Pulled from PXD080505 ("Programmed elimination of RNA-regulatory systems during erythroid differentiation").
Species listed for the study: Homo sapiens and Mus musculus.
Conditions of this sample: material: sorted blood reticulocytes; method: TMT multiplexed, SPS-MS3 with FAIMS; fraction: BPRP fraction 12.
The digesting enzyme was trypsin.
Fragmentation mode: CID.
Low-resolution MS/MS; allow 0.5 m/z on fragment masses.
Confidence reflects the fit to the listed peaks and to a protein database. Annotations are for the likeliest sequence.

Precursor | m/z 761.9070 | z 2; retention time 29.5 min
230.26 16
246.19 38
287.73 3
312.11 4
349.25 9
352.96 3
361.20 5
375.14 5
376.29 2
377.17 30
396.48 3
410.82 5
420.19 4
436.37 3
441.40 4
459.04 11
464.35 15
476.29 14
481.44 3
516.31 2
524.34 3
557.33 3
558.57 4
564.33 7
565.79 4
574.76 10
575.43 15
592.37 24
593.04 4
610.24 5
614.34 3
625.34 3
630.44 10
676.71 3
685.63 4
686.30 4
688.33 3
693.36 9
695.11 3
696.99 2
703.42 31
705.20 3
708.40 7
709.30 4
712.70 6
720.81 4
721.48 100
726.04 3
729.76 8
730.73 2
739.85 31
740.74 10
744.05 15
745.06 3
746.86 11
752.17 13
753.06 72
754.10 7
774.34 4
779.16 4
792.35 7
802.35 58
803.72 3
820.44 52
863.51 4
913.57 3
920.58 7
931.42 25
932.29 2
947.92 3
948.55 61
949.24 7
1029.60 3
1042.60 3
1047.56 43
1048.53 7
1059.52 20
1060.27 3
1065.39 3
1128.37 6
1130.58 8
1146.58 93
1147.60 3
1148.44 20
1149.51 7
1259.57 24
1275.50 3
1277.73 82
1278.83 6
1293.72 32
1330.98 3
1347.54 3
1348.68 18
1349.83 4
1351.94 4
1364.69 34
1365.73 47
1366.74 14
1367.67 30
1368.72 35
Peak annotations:
| m/z | ion |
|---|---|
| 246.19 | y2 |
| 375.14 | y3 |
| 476.29 | y4 |
| 703.42 | y6 |
| 802.35 | y7 |
| 1059.52 | y9 |
| 1146.58 | y10 |
| 377.17 | b1 |
| 464.35 | b2 |
| 592.37 | b3 |
| 721.48 | b4 |
| 820.44 | b5 |
| 948.55 | b6 |
| 1047.56 | b7 |
| 1277.73 | b9 |
| 1348.68 | b10 |
| 557.33 | y5-18 |
| 913.57 | y8-18 |
| 1042.60 | y9-17 |
| 1029.60 | b7-18 |
| 1130.58 | b8-18 |
| 1259.57 | b9-18 |
| 349.25 | a1 |
| 436.37 | a2 |
| 564.33 | a3 |
| 693.36 | a4 |
| 575.43 | y5 or b3-17 |
| 931.42 | y8 or b6-17 |
| 753.06 | parent-18(2+) |
| 1048.53 | b7+i |
| 1147.60 | y10+i |
| 1278.83 | b9+i |
| 1349.83 | b10+i |
Peptide: [TMT6plex]-FSQEVQVTEAR [99%]
Mass error: +0.3 ppm | Intensity explained: 62% | Bonds covered: 10 of 10 | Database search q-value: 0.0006 | Source protein: Ribonucleoside-diphosphate reductase subunit M2 (Rrm2, P11157) | Position in protein: 150-160 | Species: Mus musculus | Measured neutral mass: 1521.799 Da | Order taken from the database: none